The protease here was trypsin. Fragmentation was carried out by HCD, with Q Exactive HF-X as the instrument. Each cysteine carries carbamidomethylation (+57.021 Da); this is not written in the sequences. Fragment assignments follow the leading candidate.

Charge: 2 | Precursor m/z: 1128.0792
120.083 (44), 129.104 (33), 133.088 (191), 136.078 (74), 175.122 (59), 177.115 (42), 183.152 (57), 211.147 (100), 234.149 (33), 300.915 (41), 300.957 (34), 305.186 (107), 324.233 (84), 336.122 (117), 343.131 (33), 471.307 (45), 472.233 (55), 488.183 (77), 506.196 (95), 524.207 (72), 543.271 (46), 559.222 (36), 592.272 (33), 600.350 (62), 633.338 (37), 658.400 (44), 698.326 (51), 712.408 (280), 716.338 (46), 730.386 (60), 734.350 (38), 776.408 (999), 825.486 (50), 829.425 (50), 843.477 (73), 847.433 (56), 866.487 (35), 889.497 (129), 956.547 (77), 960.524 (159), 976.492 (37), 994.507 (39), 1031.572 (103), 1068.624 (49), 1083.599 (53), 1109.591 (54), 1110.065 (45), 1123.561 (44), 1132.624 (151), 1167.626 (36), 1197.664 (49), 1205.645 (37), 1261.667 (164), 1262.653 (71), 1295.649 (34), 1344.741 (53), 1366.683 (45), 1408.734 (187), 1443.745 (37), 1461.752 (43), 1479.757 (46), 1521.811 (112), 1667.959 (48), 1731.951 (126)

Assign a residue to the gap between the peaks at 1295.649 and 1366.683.
Taking the difference yields 71.034, in agreement with alanine (A), residue mass 71.037.

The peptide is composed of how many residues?
21 amino acid residues.

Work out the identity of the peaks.
776.408 y7
712.408 y7-CH4SO
1408.734 y13
1261.667 y12
960.524 y9
1132.624 y11
889.497 y8
1731.951 y16
336.122 b3
1521.811 y14
305.186 y3
1031.572 y10
211.147 PI internal
506.196 b5-H2O
324.233 PIL internal
136.078 Y immonium
524.207 b5
600.350 PILFE internal
183.152 PI-CO internal
847.433 b8
472.233 IPM(ox)N internal
1344.741 y13-CH4SO
829.425 b8-H2O
1068.624 y11-CH4SO
1197.664 y12-CH4SO
1667.959 y16-CH4SO
543.271 PM(ox)NIA internal
1479.757 b14
716.338 b7-H2O
1366.683 b13
471.307 PILF internal
1123.561 b10
120.083 F immonium
1461.752 b14-H2O
994.507 b9
734.350 b7
976.492 b9-H2O
866.487 y16^2+
1295.649 b12
234.149 y2
129.104 y1-H2O

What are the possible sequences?
YGDSTPILFETAAIPM(ox)NIASK
Conf.: 99%

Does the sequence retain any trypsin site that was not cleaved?
Zero.

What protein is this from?
GntR family transcriptional regulator (BTBSAS_10168, A0A1D2KX73, Brochothrix thermosphacta), residues 135 to 155.

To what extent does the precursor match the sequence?
Referenced to the computed m/z of 1128.0668, the error is +11.0 ppm.